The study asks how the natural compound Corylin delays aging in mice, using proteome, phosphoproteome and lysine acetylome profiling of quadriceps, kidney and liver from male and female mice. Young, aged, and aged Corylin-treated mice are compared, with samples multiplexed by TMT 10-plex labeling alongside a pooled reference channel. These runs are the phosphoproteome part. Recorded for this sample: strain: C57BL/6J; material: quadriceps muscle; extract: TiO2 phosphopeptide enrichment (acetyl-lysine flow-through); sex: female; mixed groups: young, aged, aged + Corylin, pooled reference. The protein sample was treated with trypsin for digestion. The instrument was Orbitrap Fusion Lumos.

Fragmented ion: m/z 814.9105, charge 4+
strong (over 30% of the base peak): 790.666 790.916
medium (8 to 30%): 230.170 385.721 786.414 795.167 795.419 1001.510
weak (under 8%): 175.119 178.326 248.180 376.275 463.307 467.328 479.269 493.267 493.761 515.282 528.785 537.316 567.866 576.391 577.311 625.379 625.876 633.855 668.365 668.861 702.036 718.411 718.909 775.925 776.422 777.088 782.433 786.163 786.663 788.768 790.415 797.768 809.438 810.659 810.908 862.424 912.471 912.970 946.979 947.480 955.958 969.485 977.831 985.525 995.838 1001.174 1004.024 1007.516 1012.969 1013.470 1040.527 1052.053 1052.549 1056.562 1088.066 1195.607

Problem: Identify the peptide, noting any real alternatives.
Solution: (+229.16)-TARPNSEAPLS(+79.97)GSEDADDSNK(+229.16)LSK(+229.16)
Probability correct: 95%

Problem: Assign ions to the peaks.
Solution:
cleaved tag: 230.170
y1: 376.275
y2: 463.307
y4^2: 467.328
b7^2: 493.267
b8^2: 528.785
y6^2: 567.866
y3: 576.391
b9^2: 577.311
y7^2: 625.379
y7^2 M+1: 625.876
b10^2: 633.855
b11-H3PO4^2: 668.365
y9^2: 718.411
y9^2 M+1: 718.909
y10^2: 775.925
y10^2 M+1: 776.422
parent-H3PO4^4: 790.415
parent-NH3^4: 810.659
parent-NH3^4 M+1: 810.908
b15-H3PO4^2: 862.424
y13^2: 912.471
y13^2 M+1: 912.970
y14-H3PO4^2: 946.979
b7: 985.525
b18-H3PO4^2: 1012.969
b18-H3PO4^2 M+1: 1013.470
y16-H3PO4^2: 1052.053
y16-H3PO4^2 M+1: 1052.549
b8: 1056.562
y19-H3PO4^2: 1195.607

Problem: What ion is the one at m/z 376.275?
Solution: Identity of m/z 376.275: y1 - the last residue (K), charge 1+.

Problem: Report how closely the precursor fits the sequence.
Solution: Calc. m/z 814.9130, error -3.1 ppm.

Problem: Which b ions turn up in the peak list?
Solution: b7, b8, b9 and b10.